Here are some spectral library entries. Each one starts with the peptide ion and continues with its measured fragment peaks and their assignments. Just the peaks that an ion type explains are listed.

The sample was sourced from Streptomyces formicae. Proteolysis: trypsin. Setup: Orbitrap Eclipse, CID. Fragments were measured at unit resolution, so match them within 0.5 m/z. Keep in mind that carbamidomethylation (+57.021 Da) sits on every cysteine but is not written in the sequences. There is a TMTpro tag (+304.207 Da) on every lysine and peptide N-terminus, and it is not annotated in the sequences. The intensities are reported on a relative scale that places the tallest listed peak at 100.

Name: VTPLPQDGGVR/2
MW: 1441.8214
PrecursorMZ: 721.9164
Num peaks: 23
376.31 17 a1
388.26 95 y4
404.29 58 b1
405.23 5 b1 isotope
486.30 3 y5-NH3
503.21 9 y5
505.34 47 b2
506.17 2 b2 isotope
711.29 4 y7-NH3
712.86 25 precursor-H2O 2+
715.51 14 b4
728.47 16 y7
729.29 2 y7 isotope
938.50 61 y9
939.48 13 y9 isotope
1021.53 2 y10-H2O
1039.56 94 y10
1040.51 18 y10 isotope
1055.57 100 b7
1056.51 14 b7 isotope
1169.66 2 b9
1268.68 11 b10
1269.67 2 b10 isotope
Probability: 0.99

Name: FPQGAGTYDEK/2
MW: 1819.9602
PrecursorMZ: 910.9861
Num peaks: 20
424.30 10 a1
451.21 5 y1
452.23 34 b1
453.23 9 b1 isotope
562.36 2 y2-H2O
580.33 16 y2
581.27 7 y2 isotope
678.41 4 y3-NH3
685.78 15 y10 2+
695.43 5 y3
734.34 2 b4
805.39 4 b5
858.55 4 y4
1016.51 7 y6
1127.52 4 y8-NH3
1144.55 6 y8
1241.57 10 b9
1369.65 27 y10
1370.65 100 b10
1371.56 18 b10 isotope
Probability: 0.99